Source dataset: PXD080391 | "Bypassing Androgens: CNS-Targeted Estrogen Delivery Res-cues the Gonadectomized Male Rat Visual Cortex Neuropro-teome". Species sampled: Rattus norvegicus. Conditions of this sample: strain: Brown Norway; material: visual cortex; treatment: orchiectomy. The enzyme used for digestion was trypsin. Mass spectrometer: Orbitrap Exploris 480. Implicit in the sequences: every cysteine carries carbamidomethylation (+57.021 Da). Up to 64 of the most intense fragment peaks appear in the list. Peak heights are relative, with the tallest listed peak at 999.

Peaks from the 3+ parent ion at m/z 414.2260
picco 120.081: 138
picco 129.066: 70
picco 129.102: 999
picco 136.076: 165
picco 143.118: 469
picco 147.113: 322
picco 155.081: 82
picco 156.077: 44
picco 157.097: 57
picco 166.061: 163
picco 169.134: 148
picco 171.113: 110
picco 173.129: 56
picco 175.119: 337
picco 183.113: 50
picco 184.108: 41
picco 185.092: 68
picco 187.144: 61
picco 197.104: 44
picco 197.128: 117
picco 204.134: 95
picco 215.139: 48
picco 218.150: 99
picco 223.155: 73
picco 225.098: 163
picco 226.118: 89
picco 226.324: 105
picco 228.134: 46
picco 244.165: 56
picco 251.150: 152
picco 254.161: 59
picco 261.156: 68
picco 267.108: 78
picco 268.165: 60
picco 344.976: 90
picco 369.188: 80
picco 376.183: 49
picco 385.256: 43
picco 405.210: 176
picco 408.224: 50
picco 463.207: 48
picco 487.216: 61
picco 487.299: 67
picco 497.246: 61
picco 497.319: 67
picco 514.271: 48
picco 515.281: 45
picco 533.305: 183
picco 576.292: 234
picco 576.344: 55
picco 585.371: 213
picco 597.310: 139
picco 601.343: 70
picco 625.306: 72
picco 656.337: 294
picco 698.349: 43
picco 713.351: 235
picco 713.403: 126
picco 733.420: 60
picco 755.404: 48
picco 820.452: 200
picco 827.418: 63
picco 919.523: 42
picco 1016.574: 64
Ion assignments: y1 at 175.12 | a2 at 197.10 | b2 at 225.10 | y3 at 405.21 | parent-H2O^3+ at 408.22 | y4 at 533.31 | y6 at 733.42 | y7 at 820.45 | y8 at 919.52 | y9 at 1016.57
Candidates, best first:
  HSPVSSIKTER | 99%
Calculated monoisotopic mass: 1239.6571 Da; Precursor error: -0.8 ppm; Share of listed intensity explained: 17%; Neutral mass: 1239.656 Da
Probably co-isolated: RPDQQLQGDGK/3 at m/z 414.55, with y1 at 147.11 | y2 at 204.13 | b2 at 254.16 | b3 at 369.19 | y4 at 376.18 | b4 at 497.25 | b5 at 625.31